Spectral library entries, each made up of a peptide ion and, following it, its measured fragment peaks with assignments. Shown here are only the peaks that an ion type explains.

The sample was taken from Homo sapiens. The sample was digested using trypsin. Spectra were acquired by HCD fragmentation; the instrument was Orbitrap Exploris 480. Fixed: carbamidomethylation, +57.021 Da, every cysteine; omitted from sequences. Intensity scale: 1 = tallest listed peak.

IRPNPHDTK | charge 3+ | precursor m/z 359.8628
110.071 0.135 "immonium H"; 112.086 0.106 "immonium R-NH3"; 116.070 0.107 "y2-NH3(2+)"; 129.102 0.936 "y1-H2O"; 130.085 0.572 "y1-NH3"; 147.112 0.788 "y1"; 175.118 1.000 "b3-H2O(2+)"; 248.160 0.209 "y2"
253.164 0.192 "b2-NH3"; 270.191 0.068 "b2"; 358.203 0.069 "b6(2+)"; 363.185 0.065 "y3"; 415.713 0.257 "b7(2+)"; 481.286 0.352 "b4"; 500.244 0.065 "y4"
Reliability: high, 99%

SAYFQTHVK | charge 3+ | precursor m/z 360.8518
110.070 0.096 "immonium H"; 120.080 0.419 "immonium F"; 129.101 0.185 "y1-H2O"; 130.086 0.182 "y1-NH3"; 131.081 0.686 "a2"; 136.075 1.000 "immonium Y"; 147.112 0.525 "y1"; 159.076 0.153 "b2"
207.111 0.122 "AY-CO internal"; 209.139 0.028 "HV-CO internal"; 235.106 0.027 "AY internal"; 237.134 0.050 "HV internal"; 239.112 0.078 "TH internal"; 246.181 0.070 "y2"; 276.133 0.040 "FQ internal"; 298.164 0.032 "y5-NH3(2+)"
322.143 0.023 "b3"; 338.180 0.064 "THV internal"; 349.160 0.023 "QTH-H2O internal"; 367.172 0.054 "QTH internal"; 380.210 0.047 "y6(2+)"; 383.237 0.070 "y3"; 484.285 0.112 "y4"; 514.238 0.036 "FQTH internal"
594.334 0.052 "y5-H2O"; 595.319 0.114 "y5-NH3"; 612.344 0.125 "y5"; 742.391 0.021 "y6-NH3"; 759.413 0.152 "y6"
Reliability: high, 99%

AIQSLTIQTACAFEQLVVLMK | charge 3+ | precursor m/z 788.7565
120.080 1.000 "immonium F"; 129.101 0.479 "y1-H2O"; 130.085 0.179 "y1-NH3"; 133.042 0.351 "immonium C(cam)"; 147.112 0.569 "y1"; 157.132 0.690 "a2"; 185.128 0.308 "b2"; 278.151 0.385 "y2"
312.226 0.149 "LVV internal"; 313.186 0.244 "b3"; 353.183 0.168 "EQL-H2O internal"; 371.192 0.117 "EQL internal"; 382.207 0.339 "b4-H2O"; 391.236 0.559 "y3"; 400.218 0.221 "b4"; 470.261 0.111 "EQLV internal"
490.301 0.434 "y4"; 495.290 0.202 "b5-H2O"; 589.375 0.238 "y5"; 596.337 0.149 "b6-H2O"; 614.348 0.182 "b6"; 702.453 0.293 "y6"; 830.506 0.286 "y7"; 959.555 0.305 "y8"
1106.621 0.393 "y9"; 1177.659 0.145 "y10"
Reliability: high, 99%

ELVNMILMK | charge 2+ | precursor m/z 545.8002
129.102 0.295 "y1-H2O"; 130.085 0.240 "y1-NH3"; 147.112 0.508 "y1"; 215.138 1.000 "a2"; 225.122 0.147 "b2-H2O"; 243.132 0.315 "b2"; 278.151 0.389 "y2"; 324.191 0.080 "b3-H2O"
327.199 0.038 "LVN internal"; 345.157 0.238 "VNM internal"; 358.213 0.095 "MIL internal"; 359.174 0.343 "NMI internal"; 391.236 0.366 "y3"; 438.233 0.151 "b4-H2O"; 439.219 0.037 "b4-NH3"; 458.242 0.106 "LVNM internal"
472.258 0.170 "NMIL internal"; 504.319 0.144 "y4"; 569.275 0.155 "b5-H2O"; 635.361 0.191 "y5"; 732.377 0.089 "y6-NH3"; 749.400 0.501 "y6"; 848.464 0.326 "y7"
Reliability: high, 99%